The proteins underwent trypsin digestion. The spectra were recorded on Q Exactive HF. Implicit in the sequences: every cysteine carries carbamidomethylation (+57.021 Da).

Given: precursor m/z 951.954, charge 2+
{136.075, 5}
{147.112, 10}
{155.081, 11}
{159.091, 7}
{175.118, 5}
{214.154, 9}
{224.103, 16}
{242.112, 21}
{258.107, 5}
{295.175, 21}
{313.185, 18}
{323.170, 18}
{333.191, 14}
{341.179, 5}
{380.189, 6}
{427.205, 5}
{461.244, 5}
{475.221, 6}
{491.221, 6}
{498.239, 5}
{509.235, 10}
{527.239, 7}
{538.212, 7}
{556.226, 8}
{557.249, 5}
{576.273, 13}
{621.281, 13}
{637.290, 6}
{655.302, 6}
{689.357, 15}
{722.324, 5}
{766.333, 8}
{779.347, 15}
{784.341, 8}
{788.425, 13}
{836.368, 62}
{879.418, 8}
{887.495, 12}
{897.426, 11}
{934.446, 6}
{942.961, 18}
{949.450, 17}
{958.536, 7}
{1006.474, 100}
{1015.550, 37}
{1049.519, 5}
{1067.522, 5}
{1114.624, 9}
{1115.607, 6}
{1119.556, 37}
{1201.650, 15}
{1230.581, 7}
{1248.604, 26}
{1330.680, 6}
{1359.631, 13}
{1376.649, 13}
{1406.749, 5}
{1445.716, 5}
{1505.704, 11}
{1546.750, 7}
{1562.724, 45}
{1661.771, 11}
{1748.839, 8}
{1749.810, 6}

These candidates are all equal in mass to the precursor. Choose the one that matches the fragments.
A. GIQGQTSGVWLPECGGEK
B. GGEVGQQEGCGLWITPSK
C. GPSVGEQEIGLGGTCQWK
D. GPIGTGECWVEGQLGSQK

The answer is C. The number of matched b and y ions is 1 for A, 1 for B, 24 for C and 3 for D.

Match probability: 0.99
Peaks accounted for: 147.11 = y1 | 155.08 = b2 | 159.09 = W immonium | 224.10 = b3-H2O | 242.11 = b3 | 258.11 = internal EQ | 313.19 = a4 | 323.17 = b4-H2O | 333.19 = y2 | 341.18 = b4 | 380.19 = b5-H2O | 461.24 = y3 | 509.24 = b6-H2O | 527.24 = b6 | 621.28 = y4 | 637.29 = b7-H2O | 655.30 = b7 | 722.32 = y5 | 766.33 = b8-H2O | 779.35 = y6 | 784.34 = b8 | 836.37 = y7 | 879.42 = b9-H2O | 897.43 = b9 | 942.96 = parent-H2O++ | 949.45 = y8 | 1006.47 = y9 | 1049.52 = b11-H2O | 1067.52 = b11 | 1119.56 = y10 | 1230.58 = y11-H2O | 1248.60 = y11 | 1359.63 = y12-NH3 | 1376.65 = y12 | 1505.70 = y13 | 1562.72 = y14 | 1661.77 = y15 | 1748.84 = y16
Apparently also in the isolation window: QLDTDESVGAVVITGNER, charge 2, m/z 951.98; its peaks: 175.12 = y1 | 475.22 = y4 | 576.27 = y5 | 689.36 = y6 | 788.43 = y7 | 887.50 = y8 | 1015.55 = y10 | 1201.65 = y12 | 1445.72 = y14